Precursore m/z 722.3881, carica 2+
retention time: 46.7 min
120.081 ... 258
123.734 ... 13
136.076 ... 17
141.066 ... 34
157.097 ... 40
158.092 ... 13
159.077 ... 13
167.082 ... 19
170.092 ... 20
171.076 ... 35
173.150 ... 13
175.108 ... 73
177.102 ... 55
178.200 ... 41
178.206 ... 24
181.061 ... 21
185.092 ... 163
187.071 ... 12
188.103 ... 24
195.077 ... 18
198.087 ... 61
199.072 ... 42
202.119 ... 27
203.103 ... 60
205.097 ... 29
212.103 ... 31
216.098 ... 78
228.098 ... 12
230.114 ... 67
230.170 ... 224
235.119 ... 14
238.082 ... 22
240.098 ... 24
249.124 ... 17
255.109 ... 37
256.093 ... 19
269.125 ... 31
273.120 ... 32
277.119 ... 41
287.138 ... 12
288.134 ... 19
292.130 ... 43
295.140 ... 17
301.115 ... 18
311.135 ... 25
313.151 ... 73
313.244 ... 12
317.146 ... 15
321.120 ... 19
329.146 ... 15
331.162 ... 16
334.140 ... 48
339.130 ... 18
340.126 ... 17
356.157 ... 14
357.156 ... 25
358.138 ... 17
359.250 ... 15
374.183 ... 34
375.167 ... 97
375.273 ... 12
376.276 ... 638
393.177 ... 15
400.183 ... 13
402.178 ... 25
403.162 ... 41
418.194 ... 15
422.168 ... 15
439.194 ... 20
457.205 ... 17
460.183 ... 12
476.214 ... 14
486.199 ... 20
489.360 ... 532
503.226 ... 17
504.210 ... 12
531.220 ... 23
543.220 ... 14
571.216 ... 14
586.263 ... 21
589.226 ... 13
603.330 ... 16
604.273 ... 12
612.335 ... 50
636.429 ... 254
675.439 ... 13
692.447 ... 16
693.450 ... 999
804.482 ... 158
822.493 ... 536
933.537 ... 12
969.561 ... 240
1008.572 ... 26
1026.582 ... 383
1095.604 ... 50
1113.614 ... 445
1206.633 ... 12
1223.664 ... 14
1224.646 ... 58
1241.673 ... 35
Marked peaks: 376.28 y(1)+ | 489.36 y(2)+ | 636.43 y(3)+ | 693.45 y(4)+ | 822.49 y(5)+ | 969.56 y(6)+ | 1026.58 y(7)+ | 1113.61 y(8)+ | 1241.67 y(9)+ | 203.10 b(2)+ | 331.16 b(3)+ | 418.19 b(4)+ | 359.25 y(1)-NH3+ | 675.44 y(4)-H2O+ | 804.48 y(5)-H2O+ | 1008.57 y(7)-H2O+ | 1095.60 y(8)-H2O+ | 1223.66 y(9)-H2O+ | 1224.65 y(9)-NH3+ | 612.34 y(9)-H2O++ | 185.09 b(2)-H2O+ | 313.15 b(3)-H2O+ | 400.18 b(4)-H2O+ | 457.21 b(5)-H2O+ | 604.27 b(6)-H2O+ | 175.11 a(2)+ | 159.08 int EG-CO | 177.10 int GF-CO | 187.07 int EG | 188.10 int QS-CO | 198.09 int QS-H2O | 202.12 int TQ-CO | 205.10 int GF | 212.10 int TQ-H2O | 216.10 int QS | 230.11 int TQ | 249.12 int FE-CO | 255.11 int QSG-H2O | 273.12 int QSG | 277.12 int FE | 292.13 int SGF | 317.15 int TQS | 334.14 int GFE | 120.08 immonium F | 230.17 tag ion
Rank 1: TTQSGFEGFLK(+229.16) [99%]
PTMs: a TMT 6/10/11-plex tag on K11 | Formula: C63[13C]4H103N14[15N]O20 | Theoretical neutral mass: 1442.7608 Da | Intensity explained: 84% | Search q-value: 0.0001 | Protein: Uricase (Uox, P25688) | Protein's organism: Mus musculus | Order taken from the database: none

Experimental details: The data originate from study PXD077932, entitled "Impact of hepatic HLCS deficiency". The sample analysed here came from Mus musculus. The protease used was trypsin. Measured on Orbitrap Fusion Lumos (HCD).